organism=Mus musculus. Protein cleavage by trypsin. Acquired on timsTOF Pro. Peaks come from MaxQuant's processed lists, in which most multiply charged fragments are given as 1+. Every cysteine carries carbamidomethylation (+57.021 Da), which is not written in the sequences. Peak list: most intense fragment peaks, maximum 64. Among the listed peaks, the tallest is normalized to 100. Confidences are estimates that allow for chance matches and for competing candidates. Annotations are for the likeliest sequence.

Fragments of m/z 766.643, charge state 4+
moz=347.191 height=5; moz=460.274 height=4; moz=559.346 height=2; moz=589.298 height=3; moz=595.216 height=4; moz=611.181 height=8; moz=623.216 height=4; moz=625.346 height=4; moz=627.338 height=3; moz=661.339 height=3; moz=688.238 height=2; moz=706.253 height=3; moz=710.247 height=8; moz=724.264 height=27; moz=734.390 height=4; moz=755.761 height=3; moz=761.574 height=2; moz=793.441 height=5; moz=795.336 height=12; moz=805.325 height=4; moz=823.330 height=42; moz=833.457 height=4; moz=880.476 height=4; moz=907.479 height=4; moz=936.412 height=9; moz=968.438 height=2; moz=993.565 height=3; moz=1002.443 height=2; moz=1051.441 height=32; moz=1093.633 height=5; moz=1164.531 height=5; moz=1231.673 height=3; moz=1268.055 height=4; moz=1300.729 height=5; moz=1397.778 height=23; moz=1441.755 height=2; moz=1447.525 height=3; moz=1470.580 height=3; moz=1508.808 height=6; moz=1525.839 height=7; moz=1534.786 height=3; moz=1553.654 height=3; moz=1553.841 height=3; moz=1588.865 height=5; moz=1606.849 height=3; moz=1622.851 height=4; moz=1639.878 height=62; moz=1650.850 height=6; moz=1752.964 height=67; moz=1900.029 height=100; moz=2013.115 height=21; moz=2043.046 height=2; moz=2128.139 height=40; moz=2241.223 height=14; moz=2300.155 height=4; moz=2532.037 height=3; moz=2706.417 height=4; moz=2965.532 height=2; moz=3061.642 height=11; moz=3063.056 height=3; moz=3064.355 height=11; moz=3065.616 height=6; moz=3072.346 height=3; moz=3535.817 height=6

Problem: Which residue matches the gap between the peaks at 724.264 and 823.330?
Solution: The observed gap, 99.066, agrees with the residue mass of valine (V), 99.068.

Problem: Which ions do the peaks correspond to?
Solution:
347.19  y3+ +AEK
460.27  y4+ +L
559.35  y5+ +V
793.44  y7+ +SF
880.48  y8+ +S
993.57  y9+ +L
1300.73  y12+ +HAV
1397.78  y13+ +P
1525.84  y14+ +Q
1639.88  y15+ +N
1752.96  y16+ +L
1900.03  y17+ +F
2013.12  y18+ +L
2128.14  y19+ +D
2241.22  y20+ +L
595.22  b5+
724.26  b6+ +E
823.33  b7+ +V
936.41  b8+ +L
1051.44  b9+ +D
1164.53  b10+ +L
1508.81  y14-NH3+
1622.85  y15-NH3+
706.25  b6-H2O+
805.33  b7-H2O+
795.34  a7+

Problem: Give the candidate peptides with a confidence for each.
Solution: ISSCM[Oxidation]EVLDLFLNQPHAVLSSFVLAEK 0.99

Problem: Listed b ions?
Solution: b5, b6, b7, b8, b9 and b10.